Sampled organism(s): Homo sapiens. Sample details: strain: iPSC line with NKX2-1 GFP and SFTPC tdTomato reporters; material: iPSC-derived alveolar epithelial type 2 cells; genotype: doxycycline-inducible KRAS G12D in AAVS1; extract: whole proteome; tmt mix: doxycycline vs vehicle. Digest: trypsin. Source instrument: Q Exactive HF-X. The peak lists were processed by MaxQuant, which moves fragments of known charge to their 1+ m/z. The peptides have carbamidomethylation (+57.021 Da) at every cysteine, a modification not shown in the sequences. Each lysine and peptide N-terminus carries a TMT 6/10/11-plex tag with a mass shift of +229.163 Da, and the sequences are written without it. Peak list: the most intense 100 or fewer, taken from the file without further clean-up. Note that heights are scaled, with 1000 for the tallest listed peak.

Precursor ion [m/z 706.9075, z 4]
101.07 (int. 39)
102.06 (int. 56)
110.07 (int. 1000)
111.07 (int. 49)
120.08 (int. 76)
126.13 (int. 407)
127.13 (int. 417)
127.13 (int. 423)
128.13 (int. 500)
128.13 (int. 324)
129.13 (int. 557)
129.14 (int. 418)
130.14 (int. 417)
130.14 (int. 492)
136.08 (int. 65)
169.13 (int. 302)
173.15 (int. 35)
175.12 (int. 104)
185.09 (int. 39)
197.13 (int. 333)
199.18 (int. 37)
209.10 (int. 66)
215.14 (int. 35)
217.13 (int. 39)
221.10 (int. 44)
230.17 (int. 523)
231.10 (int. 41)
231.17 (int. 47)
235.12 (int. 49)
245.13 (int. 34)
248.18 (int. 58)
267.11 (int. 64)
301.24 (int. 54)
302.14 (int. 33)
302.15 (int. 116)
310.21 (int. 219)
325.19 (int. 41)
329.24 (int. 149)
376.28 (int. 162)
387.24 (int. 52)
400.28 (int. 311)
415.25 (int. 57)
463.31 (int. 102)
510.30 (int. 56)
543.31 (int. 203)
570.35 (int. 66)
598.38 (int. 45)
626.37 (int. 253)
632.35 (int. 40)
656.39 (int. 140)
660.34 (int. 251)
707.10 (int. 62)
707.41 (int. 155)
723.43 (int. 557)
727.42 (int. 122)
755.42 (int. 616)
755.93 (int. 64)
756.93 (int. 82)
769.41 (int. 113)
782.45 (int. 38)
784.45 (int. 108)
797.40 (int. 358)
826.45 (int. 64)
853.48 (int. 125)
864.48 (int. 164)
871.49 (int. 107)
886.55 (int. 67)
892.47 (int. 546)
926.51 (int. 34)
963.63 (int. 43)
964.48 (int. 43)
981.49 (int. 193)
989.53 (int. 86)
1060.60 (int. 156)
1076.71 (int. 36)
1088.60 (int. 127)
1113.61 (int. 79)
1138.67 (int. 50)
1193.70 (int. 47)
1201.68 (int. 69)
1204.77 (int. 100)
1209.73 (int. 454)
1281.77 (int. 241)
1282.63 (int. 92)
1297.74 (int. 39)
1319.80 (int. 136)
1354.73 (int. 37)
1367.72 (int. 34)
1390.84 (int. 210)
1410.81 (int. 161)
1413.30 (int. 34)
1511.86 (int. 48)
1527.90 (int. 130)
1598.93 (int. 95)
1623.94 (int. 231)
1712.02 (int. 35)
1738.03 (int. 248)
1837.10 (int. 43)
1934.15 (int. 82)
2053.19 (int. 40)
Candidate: NAQLQSLELAHADQLTKEK
Confidence in the match: almost certain
PTMs: only the fixed ones
Chemical formula: C115[13C]12H213N30[15N]3O38
Theoretical neutral mass: 2823.6063 Da
Explained intensity: 46%
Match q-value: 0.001
From protein: Ankyrin repeat domain-containing protein 17 (ANKRD17, O75179)
Species: Homo sapiens
Observed mass: 2823.601 Da
Matched peaks: Q immonium at 101.07, E immonium at 102.06, H immonium at 110.07, H immonium isotope at 111.07, reporter at 126.13, reporter at 127.13, reporter at 127.13, reporter at 128.13, reporter at 128.13, reporter at 129.13, reporter at 129.14, reporter at 130.14, reporter at 130.14, cleaved tag at 230.17, cleaved tag isotope at 231.17, y1 at 376.28, b2 at 415.25, b3 at 543.31, b4 at 656.39, y9-NH3^2+ at 755.93, b5 at 784.45, b6-H2O at 853.48, b6 at 871.49, y4 at 963.63, y5 at 1076.71, b8 at 1113.61, y6 at 1204.77, b10 at 1297.74, y7 at 1319.80, y8 at 1390.84, y9 at 1527.90, y10 at 1598.93, y11 at 1712.02